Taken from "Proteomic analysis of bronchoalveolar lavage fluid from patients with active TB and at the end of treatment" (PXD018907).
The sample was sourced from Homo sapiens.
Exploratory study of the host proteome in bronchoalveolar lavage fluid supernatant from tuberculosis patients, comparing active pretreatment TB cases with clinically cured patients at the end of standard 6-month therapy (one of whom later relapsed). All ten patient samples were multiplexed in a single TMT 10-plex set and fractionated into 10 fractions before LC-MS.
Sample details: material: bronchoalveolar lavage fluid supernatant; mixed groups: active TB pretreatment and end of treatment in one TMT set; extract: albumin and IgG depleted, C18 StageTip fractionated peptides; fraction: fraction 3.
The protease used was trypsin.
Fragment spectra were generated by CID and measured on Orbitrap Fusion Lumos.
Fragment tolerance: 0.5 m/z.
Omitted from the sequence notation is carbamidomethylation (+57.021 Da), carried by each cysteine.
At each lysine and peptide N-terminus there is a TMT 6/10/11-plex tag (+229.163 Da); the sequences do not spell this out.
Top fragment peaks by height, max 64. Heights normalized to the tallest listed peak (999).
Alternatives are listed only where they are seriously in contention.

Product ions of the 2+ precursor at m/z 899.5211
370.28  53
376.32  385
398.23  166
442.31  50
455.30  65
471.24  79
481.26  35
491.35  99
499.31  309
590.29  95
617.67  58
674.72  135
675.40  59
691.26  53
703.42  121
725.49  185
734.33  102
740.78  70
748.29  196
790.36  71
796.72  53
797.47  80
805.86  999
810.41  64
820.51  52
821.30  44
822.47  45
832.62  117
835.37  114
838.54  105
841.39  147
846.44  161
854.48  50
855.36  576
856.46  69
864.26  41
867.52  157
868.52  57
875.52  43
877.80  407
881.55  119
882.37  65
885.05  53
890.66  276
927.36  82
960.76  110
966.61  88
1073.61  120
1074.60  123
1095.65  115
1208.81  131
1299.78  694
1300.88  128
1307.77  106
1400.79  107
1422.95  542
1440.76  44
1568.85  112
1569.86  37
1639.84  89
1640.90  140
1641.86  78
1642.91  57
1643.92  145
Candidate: PATPEIQEIVDK - 0.99
Modified residues: only the fixed ones
Chemical formula: C75[13C]8H138N16[15N]2O25
Precursor error: -0.7 ppm
Cleavages seen: 9 of 11
Protein's organism: Homo sapiens
Precursor neutral mass: 1797.028 Da
Residues whose order the peaks leave open: P1-A2, P4-E5
Fragment annotation: 376.32 y(1) +K, 491.35 y(2) +D, 590.29 y(3) +V, 703.42 y(4) +I, 832.62 y(5) +E, 960.76 y(6) +Q, 1073.61 y(7) +I, 1299.78 y(9) +PE, 1400.79 y(10) +T, 398.23 b(2) +PA, 499.31 b(3) +T, 725.49 b(5) +PE, 838.54 b(6) +I, 966.61 b(7) +Q, 1095.65 b(8) +E, 1208.81 b(9) +I, 1307.77 b(10) +V, 1422.95 b(11) +D, 481.26 b(3)-H2O, 820.51 b(6)-H2O, 370.28 a(2), 471.24 a(3), 890.66 p-H2O²⁺, 1300.88 y(9)+i